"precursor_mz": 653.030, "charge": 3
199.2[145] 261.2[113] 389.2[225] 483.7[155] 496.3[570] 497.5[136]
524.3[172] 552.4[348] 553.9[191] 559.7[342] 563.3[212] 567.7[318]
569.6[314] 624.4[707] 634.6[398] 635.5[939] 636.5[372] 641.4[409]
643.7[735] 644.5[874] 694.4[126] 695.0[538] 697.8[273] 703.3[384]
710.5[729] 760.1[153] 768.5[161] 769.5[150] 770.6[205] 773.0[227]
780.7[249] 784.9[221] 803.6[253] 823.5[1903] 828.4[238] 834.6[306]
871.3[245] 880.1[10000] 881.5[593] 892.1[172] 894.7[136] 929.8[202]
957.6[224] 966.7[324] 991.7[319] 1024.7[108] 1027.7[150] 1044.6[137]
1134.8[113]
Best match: VVITRPANDPALFESTVK
Match probability: 99%
Close rivals: none
Modifications: none | Matched intensity: 63% | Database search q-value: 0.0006
What each peak is: y9++ = 496.3 | b5-NH3 = 552.4 | y5 = 563.3 | b5 = 569.6 | b12++ = 624.4 | y13++ = 695.0 | y6 = 710.5 | y14++ = 773.0 | y7 = 823.5 | b8-NH3 = 834.6 | y16++ = 880.1 | y17++ = 929.8 | b9 = 966.7 | y9 = 991.7 | b11 = 1134.8

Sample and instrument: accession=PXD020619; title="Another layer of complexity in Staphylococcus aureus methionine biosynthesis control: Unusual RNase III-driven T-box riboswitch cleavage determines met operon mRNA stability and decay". The sample was obtained from Staphylococcus aureus subsp. aureus str. Newman. Sample details: strain: Newman; material: cells; medium: chemically defined medium without methionine; treatment: methionine addition after methionine deprivation; dose: 10 mM methionine. The protease used was trypsin. Low-resolution MS/MS; allow 0.5 m/z on fragment masses.